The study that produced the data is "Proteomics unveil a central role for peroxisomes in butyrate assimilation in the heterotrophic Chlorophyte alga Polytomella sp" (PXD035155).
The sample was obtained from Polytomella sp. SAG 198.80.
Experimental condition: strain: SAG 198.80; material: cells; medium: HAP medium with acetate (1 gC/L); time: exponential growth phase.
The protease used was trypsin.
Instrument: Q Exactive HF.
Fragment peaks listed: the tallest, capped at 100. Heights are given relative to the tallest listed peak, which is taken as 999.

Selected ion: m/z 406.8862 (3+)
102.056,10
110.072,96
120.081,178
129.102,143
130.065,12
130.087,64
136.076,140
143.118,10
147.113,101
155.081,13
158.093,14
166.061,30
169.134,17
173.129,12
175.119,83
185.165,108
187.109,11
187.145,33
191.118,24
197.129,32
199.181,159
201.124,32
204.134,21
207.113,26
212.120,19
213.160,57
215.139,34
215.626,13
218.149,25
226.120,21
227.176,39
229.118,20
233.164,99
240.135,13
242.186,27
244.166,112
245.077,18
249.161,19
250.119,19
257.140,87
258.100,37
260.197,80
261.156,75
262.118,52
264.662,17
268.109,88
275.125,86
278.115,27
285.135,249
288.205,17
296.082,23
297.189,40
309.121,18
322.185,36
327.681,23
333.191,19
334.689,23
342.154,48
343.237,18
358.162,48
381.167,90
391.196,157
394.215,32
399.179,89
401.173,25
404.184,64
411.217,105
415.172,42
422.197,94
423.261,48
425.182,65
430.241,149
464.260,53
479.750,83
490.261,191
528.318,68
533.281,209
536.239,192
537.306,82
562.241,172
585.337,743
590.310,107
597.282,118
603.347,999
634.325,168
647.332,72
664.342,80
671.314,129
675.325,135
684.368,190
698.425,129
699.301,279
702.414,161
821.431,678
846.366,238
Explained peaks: 147.113 is y_1 +K, 260.197 is y_2 +L, 423.261 is y_3 +Y, 537.306 is y_4 +N, 684.368 is y_5 +F, 821.431 is y_6 +H, 411.217 is y_6++, 479.750 is y_7++ +H, 261.156 is b_2 +LF, 129.102 is y_1-H2O, 130.087 is y_1-NH3, 242.186 is y_2-H2O, 664.342 is b_5-H2O, 233.164 is a_2, 391.196 is int NYL, 399.179 is int HFN, 422.197 is int FHH, 425.182 is int FNY, 536.239 is int HHFN, 562.241 is int HFNY, 110.072 is immonium H, 120.081 is immonium F, 136.076 is immonium Y
Top hit: LFHHFNYLK
Reliability: 0.99
Other possibilities: none found
PTMs: none
Calculated mass: 1217.6346 Da
Mass error: +1.8 ppm
Share of listed intensity explained: 33%
Bond coverage: 7 of 8
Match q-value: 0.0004
From protein: Exonuclease domain-containing protein (PPAR00522_LOCUS16732, A0A7S0YR66)
Observed mass: 1217.637 Da
Residues whose order the peaks leave open: L1-F2